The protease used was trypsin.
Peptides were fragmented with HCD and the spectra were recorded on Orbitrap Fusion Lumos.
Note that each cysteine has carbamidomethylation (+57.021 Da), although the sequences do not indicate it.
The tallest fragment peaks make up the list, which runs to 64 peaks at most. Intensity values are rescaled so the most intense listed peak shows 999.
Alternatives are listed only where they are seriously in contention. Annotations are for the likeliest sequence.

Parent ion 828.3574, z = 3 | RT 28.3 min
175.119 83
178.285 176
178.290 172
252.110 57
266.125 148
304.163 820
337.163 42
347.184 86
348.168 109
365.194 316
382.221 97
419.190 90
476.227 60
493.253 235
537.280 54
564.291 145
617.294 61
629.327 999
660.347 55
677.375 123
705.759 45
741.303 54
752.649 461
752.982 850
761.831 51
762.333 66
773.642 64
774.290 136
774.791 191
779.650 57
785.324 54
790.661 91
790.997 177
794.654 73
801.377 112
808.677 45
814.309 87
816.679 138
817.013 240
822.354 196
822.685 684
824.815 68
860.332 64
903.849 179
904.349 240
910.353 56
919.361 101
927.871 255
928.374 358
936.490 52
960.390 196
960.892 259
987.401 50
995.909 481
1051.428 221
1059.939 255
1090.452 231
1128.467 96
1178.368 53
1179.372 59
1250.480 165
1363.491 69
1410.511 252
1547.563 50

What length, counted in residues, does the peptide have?
Number of residues: 21.

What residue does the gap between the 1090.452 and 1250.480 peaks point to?
For a gap of 160.028, the match is cysteine (C) with carbamidomethylation, with residue mass 160.031.

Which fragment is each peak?
y1: 175.119
y2: 304.163
y3: 419.190
y5: 629.327
y7: 801.377
y9: 1090.452
y10: 1250.480
y11: 1410.511
y11++: 705.759
y12: 1547.563
y12++: 774.290
y13++: 824.815
y14++: 860.332
y15++: 903.849
y16++: 960.390
y17++: 995.909
y18++: 1059.939
y19++: 1128.467
y19+++: 752.649
y20+++: 790.661
b3: 365.194
b4: 493.253
b5: 564.291
b6: 677.375
b9: 936.490
b10++: 537.280
b11++: 617.294
b13++: 761.831
b16++: 927.871
y17-NH3++: 987.401
y18-NH3++: 1051.428
b3-H2O: 347.184
b3-NH3: 348.168
b4-NH3: 476.227
b6-NH3: 660.347
b16-NH3++: 919.361
p-H2O+++: 822.354
p-NH3+++: 822.685
NH internal: 252.110
HQ internal: 266.125
HQA internal: 337.163
y19+++ iso1: 752.982
b13++ iso1: 762.333
y12++ iso1: 774.791
y20+++ iso1: 790.997
y15++ iso1: 904.349
b16++ iso1: 928.374
y16++ iso1: 960.892

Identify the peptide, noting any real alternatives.
LNHQAISATHCCECGDPIDER
Match confidence: 99%